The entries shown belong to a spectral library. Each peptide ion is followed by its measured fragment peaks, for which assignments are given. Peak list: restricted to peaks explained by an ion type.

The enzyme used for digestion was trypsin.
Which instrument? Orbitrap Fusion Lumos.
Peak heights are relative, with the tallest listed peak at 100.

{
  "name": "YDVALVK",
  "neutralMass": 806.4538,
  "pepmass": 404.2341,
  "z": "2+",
  "data": {"129.102": [8, "y1-H2O"], "130.086": [7, "y1-NH3"], "136.076": [100, "imm Y"], "147.113": [14, "y1"], "157.134": [3, "int(AL-CO)"], "171.113": [6, "int(VA)"], "185.129": [7, "int(AL)"], "185.165": [3, "int(LV-CO)"], "187.108": [3, "int(DV-CO)"], "213.160": [1, "int(LV)"], "215.103": [12, "int(DV)"], "228.171": [2, "y2-H2O"], "246.182": [20, "y2"], "251.103": [14, "a2"], "279.098": [11, "b2"], "284.198": [14, "int(VAL)"], "286.140": [38, "int(DVA)"], "359.266": [9, "y3"], "378.167": [3, "b3"], "383.266": [1, "int(VALV)"], "399.225": [16, "int(DVAL)"], "430.303": [14, "y4"], "449.204": [1, "b4"], "529.370": [14, "y5"], "644.398": [21, "y6"]}
}
How sure: 0.99

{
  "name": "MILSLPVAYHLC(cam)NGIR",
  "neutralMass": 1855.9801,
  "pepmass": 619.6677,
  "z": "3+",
  "data": {"136.076": [100, "imm Y"], "175.119": [6, "y1"], "217.137": [66, "a2"], "245.132": [19, "b2"], "268.166": [15, "int(PVA)"], "310.213": [22, "int(LPV)"], "732.383": [25, "y6"], "869.440": [67, "y7"], "1032.503": [48, "y8"], "1103.540": [77, "y9"], "1202.603": [15, "y10"], "1299.662": [72, "y11"]}
}
How sure: 0.99

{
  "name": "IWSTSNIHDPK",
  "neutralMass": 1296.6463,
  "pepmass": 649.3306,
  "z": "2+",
  "data": {"129.102": [21, "y1-H2O"], "130.086": [8, "y1-NH3"], "147.112": [20, "y1"], "159.091": [18, "imm W"], "226.154": [8, "y2-H2O"], "244.165": [64, "y2"], "253.093": [14, "int(HD)"], "272.175": [40, "a2"], "300.170": [15, "b2"], "359.192": [6, "y3"], "416.214": [4, "int(TSNI)"], "496.251": [13, "y4"], "584.280": [5, "y10-NH3²⁺"], "592.784": [5, "y10²⁺"], "723.386": [4, "y6"], "802.409": [5, "b7"], "810.405": [8, "y7"], "911.455": [17, "y8"], "980.470": [5, "y9-H2O"], "998.484": [100, "y9"], "1054.493": [19, "b9"], "1184.560": [17, "y10"]}
}
How sure: 0.99